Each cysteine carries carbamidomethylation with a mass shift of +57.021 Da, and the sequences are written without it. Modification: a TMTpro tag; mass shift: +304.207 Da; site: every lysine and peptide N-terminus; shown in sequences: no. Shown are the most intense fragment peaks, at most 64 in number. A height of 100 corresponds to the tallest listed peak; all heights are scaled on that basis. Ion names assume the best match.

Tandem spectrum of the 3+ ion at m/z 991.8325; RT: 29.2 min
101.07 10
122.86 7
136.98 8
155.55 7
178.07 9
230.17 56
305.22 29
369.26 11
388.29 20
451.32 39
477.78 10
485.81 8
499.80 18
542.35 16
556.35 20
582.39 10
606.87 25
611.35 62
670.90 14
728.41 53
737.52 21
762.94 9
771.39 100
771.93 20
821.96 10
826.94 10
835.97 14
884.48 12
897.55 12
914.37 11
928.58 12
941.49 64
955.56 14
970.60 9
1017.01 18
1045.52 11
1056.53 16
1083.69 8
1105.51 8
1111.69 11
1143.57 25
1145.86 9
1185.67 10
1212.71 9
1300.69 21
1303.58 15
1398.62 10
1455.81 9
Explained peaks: imm. Q 101.07, tag ion 305.22, b(1)++ 369.26, y(1) 451.32, b(3)++ 499.80, b(4)++ 556.35, b(5)++ 606.87, y(2) 611.35, b(6)++ 670.90, b(7)++ 728.41, b(1) 737.52, b(8)-H2O++ 762.94, y(3) 771.39, b(8)++ 771.93, b(9)-H2O++ 826.94, b(9)++ 835.97, y(4) 884.48, b(2) 897.55, y(5) 941.49, a(3) 970.60, b(12)++ 1017.01, b(13)++ 1045.52, y(6) 1056.53, a(4) 1083.69, b(4) 1111.69, y(7) 1143.57, b(5) 1212.71, y(8) 1303.58, b(7) 1455.81
Best hit: KCTLTQDSQCSDGLCCK
ID confidence: 99%
Theoretical neutral mass: 2972.4646 Da | Precursor mass error: +3.7 ppm | Intensity explained: 72% | Cleavages seen: 16 of 16 | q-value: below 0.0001 | Protein's organism: Mus musculus | Order not shown by the fragments: none

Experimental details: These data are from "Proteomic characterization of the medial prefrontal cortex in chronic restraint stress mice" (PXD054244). The sample was taken from Mus musculus. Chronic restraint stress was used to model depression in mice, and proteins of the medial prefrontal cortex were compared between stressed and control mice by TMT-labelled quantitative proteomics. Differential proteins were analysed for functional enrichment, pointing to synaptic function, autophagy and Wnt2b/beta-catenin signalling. Experimental condition: material: medial prefrontal cortex. The sample was digested using trypsin. Data acquired on Orbitrap Fusion Lumos.